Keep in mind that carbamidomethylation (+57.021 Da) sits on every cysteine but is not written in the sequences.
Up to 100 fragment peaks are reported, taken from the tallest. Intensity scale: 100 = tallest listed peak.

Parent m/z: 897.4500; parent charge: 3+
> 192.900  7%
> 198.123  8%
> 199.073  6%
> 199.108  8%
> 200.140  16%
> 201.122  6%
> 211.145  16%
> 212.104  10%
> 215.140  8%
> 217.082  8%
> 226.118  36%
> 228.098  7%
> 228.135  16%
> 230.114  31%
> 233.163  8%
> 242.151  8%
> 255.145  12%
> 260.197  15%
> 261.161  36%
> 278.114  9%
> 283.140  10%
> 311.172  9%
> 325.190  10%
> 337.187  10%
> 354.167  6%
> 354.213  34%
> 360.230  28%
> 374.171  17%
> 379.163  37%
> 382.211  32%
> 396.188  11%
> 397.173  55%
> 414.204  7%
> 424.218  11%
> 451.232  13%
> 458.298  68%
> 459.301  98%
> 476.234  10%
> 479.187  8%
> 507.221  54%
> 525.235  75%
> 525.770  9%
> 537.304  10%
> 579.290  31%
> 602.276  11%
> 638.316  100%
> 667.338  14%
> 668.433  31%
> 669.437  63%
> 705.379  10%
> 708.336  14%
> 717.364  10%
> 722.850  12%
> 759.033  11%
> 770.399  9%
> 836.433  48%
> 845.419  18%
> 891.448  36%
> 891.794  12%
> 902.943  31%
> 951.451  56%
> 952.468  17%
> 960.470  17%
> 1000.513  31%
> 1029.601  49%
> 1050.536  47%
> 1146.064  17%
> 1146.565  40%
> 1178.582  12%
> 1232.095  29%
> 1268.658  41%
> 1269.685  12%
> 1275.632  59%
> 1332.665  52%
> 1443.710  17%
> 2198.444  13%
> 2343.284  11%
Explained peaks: 211.145 [b2-NH3]; 226.118 [y3++]; 283.140 [int QGP]; 325.190 [int PQV]; 374.171 [int PFE]; 382.211 [b4-NH3]; 451.232 [y3]; 476.234 [y7++]; 525.770 [y8++]; 579.290 [y4]; 638.316 [y10++]; 708.336 [y5]; 836.433 [y6]; 845.419 [y14++]; 891.448 [precursor-NH3+++]; 902.943 [y15++]; 951.451 [y7]; 1000.513 [b9]; 1050.536 [y8]; 1146.064 [y19++]; 1146.565 [y19++ isotope]; 1178.582 [y9]; 1275.632 [y10]; 1332.665 [y11]; 1443.710 [y12-NH3]
Peptide matches:
#1 KVGNPFELDTQQGPQVDKEQFER as its M+1 isotope (0.90)
Elemental formula: C117H181N33O40 | Calculated mass: 2688.3144 Da | Share of listed intensity explained: 41% | Bond coverage: 12 of 22 | Organism: Homo sapiens | Residues the ladder does not order: K1-N4, P5-L8, T10-Q12, F21-R23

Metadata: The sample analysed here came from Homo sapiens. Experimental condition: material: colon mucosa biopsy (sigmoid); clinical group: healthy control; method: nanoLC C18, Q Exactive Plus, positive DDA, label-free. The peptides result from digestion with trypsin. Fragment ions were generated by HCD.